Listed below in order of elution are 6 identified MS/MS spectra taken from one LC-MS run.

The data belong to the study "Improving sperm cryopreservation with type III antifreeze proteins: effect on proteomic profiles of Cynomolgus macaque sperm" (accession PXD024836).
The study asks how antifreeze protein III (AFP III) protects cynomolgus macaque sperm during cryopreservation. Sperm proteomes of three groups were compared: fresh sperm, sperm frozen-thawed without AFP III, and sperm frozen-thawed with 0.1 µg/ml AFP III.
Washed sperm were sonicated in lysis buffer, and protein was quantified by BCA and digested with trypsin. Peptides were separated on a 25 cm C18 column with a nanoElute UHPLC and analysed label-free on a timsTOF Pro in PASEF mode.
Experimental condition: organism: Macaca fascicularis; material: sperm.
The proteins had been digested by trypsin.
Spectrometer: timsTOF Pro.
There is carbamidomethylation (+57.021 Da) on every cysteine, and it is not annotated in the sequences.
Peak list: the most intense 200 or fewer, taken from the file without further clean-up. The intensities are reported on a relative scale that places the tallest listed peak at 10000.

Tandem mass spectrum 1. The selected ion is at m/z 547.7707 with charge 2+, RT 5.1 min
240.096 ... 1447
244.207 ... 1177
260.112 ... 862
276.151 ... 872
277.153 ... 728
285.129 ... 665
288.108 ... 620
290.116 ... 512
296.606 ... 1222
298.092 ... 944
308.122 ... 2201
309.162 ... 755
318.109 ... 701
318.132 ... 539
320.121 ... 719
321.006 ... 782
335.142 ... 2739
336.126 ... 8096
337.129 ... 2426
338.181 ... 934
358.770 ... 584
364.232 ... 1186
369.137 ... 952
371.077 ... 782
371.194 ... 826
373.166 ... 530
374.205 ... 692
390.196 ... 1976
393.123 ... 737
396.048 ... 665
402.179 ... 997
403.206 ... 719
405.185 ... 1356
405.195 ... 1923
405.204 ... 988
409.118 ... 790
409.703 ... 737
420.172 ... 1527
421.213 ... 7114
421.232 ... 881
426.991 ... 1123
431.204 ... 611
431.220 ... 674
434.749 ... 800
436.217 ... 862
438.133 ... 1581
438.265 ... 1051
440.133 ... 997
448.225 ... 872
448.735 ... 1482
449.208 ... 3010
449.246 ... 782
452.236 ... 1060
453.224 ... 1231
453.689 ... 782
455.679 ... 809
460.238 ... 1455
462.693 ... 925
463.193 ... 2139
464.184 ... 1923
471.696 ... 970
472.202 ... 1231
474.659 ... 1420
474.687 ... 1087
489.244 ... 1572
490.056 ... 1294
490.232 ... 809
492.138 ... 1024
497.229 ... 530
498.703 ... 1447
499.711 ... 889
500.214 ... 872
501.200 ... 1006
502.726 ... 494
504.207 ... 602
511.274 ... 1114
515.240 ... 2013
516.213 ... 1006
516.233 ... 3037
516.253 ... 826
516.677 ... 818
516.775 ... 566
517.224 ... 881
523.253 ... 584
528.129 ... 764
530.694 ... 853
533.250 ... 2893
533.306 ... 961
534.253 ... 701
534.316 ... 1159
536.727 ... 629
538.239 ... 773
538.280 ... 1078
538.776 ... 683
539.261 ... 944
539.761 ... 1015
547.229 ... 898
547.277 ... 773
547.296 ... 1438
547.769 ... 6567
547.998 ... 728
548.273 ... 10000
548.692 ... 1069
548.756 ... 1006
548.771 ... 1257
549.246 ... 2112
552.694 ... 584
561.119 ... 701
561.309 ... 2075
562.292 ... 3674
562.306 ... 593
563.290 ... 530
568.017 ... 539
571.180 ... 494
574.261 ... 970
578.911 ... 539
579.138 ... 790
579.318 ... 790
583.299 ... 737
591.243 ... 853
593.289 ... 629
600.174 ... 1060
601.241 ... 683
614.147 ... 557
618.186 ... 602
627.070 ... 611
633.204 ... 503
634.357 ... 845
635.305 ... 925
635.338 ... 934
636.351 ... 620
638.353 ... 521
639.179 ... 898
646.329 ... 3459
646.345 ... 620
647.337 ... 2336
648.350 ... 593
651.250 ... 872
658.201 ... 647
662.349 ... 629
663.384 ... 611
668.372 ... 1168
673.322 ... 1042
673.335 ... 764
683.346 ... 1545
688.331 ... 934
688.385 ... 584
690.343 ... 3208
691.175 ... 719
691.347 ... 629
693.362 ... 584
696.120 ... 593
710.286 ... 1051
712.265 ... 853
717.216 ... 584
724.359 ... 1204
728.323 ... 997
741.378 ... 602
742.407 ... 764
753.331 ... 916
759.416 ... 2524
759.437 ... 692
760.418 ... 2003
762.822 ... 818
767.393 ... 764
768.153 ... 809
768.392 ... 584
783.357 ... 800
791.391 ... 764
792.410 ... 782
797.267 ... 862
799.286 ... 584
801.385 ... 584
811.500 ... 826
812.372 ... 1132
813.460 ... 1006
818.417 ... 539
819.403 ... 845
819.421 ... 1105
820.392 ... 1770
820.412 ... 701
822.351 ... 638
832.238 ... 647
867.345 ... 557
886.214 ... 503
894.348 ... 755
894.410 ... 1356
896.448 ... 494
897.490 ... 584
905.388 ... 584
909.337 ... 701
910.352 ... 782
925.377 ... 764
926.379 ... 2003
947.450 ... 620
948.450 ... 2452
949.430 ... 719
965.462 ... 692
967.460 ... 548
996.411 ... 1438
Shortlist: {"(pyro)-QSHLIQEEK": "high, 99%"}
Intensity explained: 29%; Precursor neutral mass: 1093.527 Da
Assignments:
336.126 → b3
421.213 → a4
547.769 → prec(2+)
562.292 → b5
646.329 → y5
690.343 → b6
516.233 → y4-17
449.208 → b4
533.250 → y4
759.416 → y6
337.129 → b3+i
647.337 → y5+i
515.240 → y4-18
760.418 → y6+i
405.195 → y3
448.735 → y7(2+)
364.232 → int HLI
673.322 → b6-17
539.761 → prec-17(2+)+i
539.261 → prec-17(2+)
338.181 → int SHL
276.151 → y2
819.403 → b7
791.391 → a7
534.253 → y4+i
820.412 → b7+i
691.347 → b6+i
431.204 → b4-18
801.385 → b7-18

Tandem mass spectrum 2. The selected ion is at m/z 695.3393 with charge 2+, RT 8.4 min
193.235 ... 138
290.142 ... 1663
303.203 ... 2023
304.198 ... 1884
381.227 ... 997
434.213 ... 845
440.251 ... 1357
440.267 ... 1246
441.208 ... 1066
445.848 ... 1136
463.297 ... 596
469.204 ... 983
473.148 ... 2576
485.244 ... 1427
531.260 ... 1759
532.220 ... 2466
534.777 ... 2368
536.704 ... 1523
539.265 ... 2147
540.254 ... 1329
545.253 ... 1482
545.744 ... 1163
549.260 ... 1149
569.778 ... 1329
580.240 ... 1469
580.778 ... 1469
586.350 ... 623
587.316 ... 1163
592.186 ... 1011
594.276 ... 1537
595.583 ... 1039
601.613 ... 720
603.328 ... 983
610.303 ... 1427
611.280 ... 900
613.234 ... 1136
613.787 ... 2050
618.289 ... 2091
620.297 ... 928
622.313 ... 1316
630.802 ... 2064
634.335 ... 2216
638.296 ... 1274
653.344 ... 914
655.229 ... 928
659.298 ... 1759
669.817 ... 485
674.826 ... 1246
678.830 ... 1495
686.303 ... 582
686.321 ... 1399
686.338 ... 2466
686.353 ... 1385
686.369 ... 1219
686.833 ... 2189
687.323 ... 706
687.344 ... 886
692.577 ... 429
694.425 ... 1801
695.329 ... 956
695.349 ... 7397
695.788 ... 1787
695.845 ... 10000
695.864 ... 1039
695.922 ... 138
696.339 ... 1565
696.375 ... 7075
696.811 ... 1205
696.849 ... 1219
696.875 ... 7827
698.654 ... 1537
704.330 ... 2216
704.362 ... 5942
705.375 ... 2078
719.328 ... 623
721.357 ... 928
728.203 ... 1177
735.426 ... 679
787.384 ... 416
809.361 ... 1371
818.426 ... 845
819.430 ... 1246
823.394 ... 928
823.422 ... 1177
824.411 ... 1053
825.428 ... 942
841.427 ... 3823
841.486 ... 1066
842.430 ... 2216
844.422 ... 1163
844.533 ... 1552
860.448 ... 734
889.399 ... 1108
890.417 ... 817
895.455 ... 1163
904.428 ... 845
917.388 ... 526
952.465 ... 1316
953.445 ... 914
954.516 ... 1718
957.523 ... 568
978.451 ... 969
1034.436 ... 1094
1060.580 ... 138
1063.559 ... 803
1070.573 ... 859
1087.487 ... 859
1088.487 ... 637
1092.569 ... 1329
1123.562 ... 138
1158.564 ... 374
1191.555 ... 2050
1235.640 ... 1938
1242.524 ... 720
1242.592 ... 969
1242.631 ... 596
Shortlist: {"FSSNIHTYHVGK": "high, 99%"}
Intensity explained: 32%; Precursor neutral mass: 1388.664 Da
Assignments:
695.845 → prec(2+)+i
695.349 → prec(2+)
704.362 → y6
841.427 → y7
686.338 → prec-18(2+)
534.777 → y9(2+)
842.430 → y7+i
686.833 → prec-18(2+)+i
613.787 → b11-17(2+)
303.203 → y3
531.260 → b5-18
954.516 → y8
686.321 → b6
569.778 → y10-17(2+)
440.267 → y4
686.369 → y6-18
823.422 → y7-18
549.260 → b5
824.411 → y7-17
603.328 → y5
1087.487 → b9
1088.487 → b9+i
1242.631 → y11
787.384 → b7

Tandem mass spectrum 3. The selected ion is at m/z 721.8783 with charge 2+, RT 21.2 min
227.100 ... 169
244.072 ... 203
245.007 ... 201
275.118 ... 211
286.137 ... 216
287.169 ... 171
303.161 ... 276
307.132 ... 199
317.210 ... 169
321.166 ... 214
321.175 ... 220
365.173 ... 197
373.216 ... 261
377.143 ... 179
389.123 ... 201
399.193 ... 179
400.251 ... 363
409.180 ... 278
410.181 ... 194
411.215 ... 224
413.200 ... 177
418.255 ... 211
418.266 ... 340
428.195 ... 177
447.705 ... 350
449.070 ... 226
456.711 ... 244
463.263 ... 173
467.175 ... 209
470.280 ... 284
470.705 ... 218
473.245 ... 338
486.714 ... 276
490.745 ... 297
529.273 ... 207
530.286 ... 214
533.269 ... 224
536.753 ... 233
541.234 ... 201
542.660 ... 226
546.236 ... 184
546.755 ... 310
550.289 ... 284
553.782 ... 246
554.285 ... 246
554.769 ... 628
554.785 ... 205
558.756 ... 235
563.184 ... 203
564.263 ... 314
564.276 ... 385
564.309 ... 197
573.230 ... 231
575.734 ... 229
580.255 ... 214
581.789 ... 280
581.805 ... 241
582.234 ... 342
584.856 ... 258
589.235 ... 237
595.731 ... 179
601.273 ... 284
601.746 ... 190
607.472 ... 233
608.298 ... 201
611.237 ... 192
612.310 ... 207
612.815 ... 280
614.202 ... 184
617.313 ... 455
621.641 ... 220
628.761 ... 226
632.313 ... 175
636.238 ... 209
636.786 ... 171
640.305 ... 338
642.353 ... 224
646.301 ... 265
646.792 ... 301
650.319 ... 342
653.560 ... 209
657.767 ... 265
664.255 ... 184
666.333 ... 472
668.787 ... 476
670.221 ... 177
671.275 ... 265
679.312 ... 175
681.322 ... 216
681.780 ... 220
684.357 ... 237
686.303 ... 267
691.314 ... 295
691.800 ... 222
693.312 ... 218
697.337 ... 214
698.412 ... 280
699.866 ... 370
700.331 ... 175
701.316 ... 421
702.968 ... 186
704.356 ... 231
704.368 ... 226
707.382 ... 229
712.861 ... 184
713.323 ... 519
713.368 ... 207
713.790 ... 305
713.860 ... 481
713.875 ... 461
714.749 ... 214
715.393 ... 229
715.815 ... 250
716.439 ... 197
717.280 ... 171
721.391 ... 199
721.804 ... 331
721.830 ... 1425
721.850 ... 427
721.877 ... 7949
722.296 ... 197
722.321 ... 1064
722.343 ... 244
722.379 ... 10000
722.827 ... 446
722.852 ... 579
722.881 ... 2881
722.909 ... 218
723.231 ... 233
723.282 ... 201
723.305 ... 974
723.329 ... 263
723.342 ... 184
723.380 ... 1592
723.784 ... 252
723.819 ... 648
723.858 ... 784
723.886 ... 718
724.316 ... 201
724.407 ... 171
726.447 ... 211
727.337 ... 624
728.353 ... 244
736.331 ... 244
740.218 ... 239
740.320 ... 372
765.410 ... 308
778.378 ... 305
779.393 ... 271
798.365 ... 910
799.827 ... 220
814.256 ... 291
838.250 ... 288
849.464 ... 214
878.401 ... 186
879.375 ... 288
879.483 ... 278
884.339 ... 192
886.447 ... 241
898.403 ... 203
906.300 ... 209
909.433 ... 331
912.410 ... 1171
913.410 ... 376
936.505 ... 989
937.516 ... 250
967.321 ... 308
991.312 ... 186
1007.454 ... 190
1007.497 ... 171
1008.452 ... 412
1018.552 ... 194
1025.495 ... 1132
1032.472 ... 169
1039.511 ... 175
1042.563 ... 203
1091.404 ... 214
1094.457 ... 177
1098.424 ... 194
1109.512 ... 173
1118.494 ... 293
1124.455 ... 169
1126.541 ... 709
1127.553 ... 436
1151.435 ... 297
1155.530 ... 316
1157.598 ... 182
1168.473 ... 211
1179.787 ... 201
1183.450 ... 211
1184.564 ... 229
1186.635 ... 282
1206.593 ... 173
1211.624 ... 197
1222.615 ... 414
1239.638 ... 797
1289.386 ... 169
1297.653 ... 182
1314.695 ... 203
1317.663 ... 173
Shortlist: {"KGTGYGYANITIGK": "high, 99%"}
Intensity explained: 26%; Precursor neutral mass: 1441.742 Da
Assignments:
721.877 → prec(2+)
912.410 → b9
1025.495 → b10
936.505 → y9
798.365 → b8
1239.638 → b12
1126.541 → b11
554.769 → b11-18(2+)
727.337 → b7
1127.553 → b11+i
1222.615 → b12-17
1008.452 → b10-17
564.276 → b6
913.410 → b9+i
400.251 → y4-18
447.705 → b9-18(2+)
418.266 → y4
640.305 → b13-17(2+)
550.289 → y10(2+)
698.412 → y7-18
879.483 → y8
937.516 → y9+i
456.711 → b9(2+)
713.368 → prec-17(2+)
1211.624 → a12
712.861 → prec-18(2+)
1297.653 → y13-17
1109.512 → b11-17
287.169 → b3
1007.497 → b10-18
317.210 → y3

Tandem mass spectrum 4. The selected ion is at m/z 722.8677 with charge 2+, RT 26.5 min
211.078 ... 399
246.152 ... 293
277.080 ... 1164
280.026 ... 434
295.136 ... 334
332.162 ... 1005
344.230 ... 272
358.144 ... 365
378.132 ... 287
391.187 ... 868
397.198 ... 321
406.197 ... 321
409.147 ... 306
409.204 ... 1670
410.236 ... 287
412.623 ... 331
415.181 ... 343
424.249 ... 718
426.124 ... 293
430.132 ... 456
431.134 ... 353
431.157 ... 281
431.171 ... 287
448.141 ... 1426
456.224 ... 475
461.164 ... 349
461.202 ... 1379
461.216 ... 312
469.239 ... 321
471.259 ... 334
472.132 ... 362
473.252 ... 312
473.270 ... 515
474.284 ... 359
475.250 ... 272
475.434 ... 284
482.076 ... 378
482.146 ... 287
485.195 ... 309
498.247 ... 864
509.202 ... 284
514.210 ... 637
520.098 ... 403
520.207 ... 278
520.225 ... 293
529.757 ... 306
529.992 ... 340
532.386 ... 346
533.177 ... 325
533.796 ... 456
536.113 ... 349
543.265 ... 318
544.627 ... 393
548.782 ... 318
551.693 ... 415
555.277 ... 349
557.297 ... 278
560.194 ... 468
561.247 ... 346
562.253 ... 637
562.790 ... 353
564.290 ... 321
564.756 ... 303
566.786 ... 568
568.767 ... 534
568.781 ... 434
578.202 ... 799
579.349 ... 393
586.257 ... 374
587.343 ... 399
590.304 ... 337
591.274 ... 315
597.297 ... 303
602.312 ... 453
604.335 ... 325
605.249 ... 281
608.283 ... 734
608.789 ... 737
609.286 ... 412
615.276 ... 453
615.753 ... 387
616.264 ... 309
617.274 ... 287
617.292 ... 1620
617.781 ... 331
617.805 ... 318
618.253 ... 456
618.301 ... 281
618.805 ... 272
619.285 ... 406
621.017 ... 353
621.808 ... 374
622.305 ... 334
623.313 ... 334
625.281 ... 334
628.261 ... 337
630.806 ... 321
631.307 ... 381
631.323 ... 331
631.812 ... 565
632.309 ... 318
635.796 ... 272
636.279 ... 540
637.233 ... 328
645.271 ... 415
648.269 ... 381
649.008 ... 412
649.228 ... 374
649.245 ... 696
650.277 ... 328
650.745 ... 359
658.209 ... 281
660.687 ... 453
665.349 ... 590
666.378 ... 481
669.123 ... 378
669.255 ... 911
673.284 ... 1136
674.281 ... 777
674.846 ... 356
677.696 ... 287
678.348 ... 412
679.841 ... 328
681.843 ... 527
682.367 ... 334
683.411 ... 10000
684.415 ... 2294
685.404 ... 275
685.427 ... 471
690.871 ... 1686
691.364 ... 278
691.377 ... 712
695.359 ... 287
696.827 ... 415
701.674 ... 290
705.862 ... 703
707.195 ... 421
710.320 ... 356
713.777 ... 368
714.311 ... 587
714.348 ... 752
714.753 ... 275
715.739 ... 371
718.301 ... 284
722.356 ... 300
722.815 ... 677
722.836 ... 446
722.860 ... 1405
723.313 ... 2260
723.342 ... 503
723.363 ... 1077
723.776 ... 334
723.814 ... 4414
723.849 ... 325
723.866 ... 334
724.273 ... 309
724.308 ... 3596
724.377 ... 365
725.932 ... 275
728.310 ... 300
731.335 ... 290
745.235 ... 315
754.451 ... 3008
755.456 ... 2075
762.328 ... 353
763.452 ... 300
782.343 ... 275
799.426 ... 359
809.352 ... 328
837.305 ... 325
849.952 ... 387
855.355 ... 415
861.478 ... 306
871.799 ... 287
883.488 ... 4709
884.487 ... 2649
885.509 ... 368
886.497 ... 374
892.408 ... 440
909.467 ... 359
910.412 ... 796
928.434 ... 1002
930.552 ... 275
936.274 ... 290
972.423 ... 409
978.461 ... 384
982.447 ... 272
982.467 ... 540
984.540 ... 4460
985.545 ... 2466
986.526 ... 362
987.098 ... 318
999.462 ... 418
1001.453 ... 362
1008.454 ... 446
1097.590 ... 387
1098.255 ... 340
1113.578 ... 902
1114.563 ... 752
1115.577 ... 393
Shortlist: {"ALM(ox)ETEAPLQVAR": "fairly high, 90%"}
Intensity explained: 35%; Precursor neutral mass: 1443.721 Da
Assignments:
683.411 → y6
883.488 → y8
984.540 → y9
754.451 → y7
884.487 → y8+i
985.545 → y9+i
684.415 → y6+i
755.456 → y7+i
690.871 → prec-64(2+)
461.202 → b4
673.284 → b6-18
332.162 → b3
1113.578 → y10
714.348 → prec-17(2+)
691.377 → prec-64(2+)+i
562.253 → b5
631.812 → y11(2+)+2i
678.348 → y12-18(2+)
631.307 → y11(2+)+i
621.808 → y11-18(2+)
762.328 → b7
622.305 → y11-18(2+)+i
630.806 → y11(2+)
548.782 → y10-17(2+)
632.309 → y11(2+)+3i
246.152 → y2
378.132 → int M(ox)ET
410.236 → int APLQ
431.171 → int ETEA
557.297 → y10(2+)

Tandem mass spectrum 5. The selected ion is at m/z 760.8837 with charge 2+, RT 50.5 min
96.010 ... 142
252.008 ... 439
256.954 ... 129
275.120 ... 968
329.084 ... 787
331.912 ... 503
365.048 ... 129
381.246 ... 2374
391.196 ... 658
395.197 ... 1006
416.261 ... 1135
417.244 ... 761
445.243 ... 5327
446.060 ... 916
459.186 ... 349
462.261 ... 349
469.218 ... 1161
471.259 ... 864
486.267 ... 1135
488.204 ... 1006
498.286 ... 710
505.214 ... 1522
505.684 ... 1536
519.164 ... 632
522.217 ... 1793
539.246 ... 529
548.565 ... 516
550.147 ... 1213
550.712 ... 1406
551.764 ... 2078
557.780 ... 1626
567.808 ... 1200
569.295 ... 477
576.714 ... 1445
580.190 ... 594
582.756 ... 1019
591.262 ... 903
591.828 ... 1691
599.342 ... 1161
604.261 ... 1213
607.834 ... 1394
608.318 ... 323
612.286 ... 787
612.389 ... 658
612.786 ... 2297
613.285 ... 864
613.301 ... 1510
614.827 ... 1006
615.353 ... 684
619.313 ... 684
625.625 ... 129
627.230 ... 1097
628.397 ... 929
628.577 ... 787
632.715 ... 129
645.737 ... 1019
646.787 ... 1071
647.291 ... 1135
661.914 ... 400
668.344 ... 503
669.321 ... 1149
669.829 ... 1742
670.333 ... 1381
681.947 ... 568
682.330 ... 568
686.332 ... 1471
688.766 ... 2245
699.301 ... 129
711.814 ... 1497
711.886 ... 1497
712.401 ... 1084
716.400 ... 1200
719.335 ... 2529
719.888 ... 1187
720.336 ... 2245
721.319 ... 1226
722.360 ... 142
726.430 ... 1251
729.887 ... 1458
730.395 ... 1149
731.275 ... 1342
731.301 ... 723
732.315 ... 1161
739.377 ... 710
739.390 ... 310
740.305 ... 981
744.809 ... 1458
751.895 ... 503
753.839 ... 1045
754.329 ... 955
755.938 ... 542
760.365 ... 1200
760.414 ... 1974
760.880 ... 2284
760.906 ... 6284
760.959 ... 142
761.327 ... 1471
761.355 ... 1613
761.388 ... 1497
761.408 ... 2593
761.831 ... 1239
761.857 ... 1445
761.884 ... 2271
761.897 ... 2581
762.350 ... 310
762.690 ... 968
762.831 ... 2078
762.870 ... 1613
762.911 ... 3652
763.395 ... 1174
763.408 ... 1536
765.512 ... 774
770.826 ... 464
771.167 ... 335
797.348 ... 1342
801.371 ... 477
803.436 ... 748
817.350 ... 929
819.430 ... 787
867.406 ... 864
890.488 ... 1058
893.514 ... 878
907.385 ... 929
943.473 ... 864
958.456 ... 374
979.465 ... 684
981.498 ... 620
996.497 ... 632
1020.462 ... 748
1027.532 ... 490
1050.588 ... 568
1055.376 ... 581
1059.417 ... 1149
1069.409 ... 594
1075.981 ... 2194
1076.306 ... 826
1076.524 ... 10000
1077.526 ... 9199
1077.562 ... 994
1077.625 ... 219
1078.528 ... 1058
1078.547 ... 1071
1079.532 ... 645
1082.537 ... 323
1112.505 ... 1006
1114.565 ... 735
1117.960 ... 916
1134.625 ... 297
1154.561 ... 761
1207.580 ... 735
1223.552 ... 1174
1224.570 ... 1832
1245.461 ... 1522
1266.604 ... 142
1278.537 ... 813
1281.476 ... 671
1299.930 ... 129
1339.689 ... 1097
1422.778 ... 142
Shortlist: {"IALM(ox)PLFQAETDR": "fairly high, 90%"}
Intensity explained: 21%; Precursor neutral mass: 1519.753 Da
Assignments:
1076.524 → y9
1077.526 → y9+i
445.243 → b4
719.335 → y6
381.246 → b4-64
760.880 → prec(2+)
720.336 → y6+i
1223.552 → y10
1078.528 → y9+2i
591.262 → y5
612.286 → y10(2+)
979.465 → y8
391.196 → y3
1079.532 → y9+3i

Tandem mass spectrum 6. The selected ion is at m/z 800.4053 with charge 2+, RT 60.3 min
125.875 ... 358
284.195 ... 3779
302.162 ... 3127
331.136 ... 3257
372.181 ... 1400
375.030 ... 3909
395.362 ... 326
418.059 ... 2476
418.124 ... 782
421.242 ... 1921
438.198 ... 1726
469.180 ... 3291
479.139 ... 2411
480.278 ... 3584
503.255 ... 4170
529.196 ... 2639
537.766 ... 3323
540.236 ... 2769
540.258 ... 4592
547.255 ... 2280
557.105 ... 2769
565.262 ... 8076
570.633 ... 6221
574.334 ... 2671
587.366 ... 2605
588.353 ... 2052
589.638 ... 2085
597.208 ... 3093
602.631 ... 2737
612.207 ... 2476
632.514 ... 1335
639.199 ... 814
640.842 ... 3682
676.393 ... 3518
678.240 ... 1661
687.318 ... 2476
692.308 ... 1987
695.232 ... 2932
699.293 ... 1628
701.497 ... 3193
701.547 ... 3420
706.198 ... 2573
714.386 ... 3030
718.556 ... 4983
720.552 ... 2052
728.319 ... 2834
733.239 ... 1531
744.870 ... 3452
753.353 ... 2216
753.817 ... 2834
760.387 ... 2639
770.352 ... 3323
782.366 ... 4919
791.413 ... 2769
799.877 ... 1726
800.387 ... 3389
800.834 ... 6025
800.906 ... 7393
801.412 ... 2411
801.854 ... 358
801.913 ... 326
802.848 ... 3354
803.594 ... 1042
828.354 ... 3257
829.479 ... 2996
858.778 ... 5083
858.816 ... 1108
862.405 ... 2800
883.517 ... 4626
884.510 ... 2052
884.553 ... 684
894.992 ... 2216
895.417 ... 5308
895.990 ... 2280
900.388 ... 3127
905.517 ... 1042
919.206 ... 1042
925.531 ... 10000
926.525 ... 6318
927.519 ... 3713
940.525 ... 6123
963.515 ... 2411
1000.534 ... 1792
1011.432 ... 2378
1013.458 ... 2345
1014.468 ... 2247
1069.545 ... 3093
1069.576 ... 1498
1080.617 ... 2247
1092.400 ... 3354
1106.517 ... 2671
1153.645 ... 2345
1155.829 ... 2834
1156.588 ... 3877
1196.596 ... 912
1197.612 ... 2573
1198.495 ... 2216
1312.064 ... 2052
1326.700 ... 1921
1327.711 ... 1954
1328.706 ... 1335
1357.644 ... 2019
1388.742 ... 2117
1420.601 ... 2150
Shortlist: {"LCGLSEGPQAWLLR": "fairly high, 90%"}
Intensity explained: 12%; Precursor neutral mass: 1598.796 Da
Assignments:
940.525 → y8
883.517 → y7
1156.588 → y10
331.136 → b3
791.413 → prec-18(2+)
587.366 → y4
1013.458 → b10
1014.468 → b10+i
1327.711 → y12+i
1326.700 → y12
1069.576 → y9
1328.706 → y12+2i